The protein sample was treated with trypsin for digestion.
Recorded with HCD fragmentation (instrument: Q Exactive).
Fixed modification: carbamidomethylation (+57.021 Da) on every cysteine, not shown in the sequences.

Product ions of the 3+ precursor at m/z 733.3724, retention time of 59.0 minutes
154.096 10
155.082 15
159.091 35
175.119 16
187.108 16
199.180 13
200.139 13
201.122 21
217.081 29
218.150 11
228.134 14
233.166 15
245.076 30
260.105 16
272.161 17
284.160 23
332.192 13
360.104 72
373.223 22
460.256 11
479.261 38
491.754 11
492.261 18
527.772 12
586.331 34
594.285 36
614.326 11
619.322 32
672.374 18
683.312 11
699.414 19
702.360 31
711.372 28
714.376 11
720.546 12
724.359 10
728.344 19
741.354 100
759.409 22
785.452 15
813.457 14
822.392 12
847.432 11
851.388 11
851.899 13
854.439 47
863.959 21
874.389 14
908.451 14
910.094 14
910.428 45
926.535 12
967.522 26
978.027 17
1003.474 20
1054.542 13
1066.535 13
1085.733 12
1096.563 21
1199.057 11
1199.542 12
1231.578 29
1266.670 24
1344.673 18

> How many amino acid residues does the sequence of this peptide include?
19 amino acid residues.

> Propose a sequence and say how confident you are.
DEDISPFKAVELLFDFNAK 99%

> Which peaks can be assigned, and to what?
200.139	y2-H2O
201.122	y2-NH3
217.081	a2
218.150	y2
245.076	b2
332.192	y3
360.104	b3
373.223	int PFK
460.256	int SPFK
479.261	y4
594.285	y5
672.374	int PFKAVE
741.354	y6
854.439	y7
967.522	y8
1003.474	b9
1096.563	y9
1231.578	b11
1266.670	y11
1344.673	b12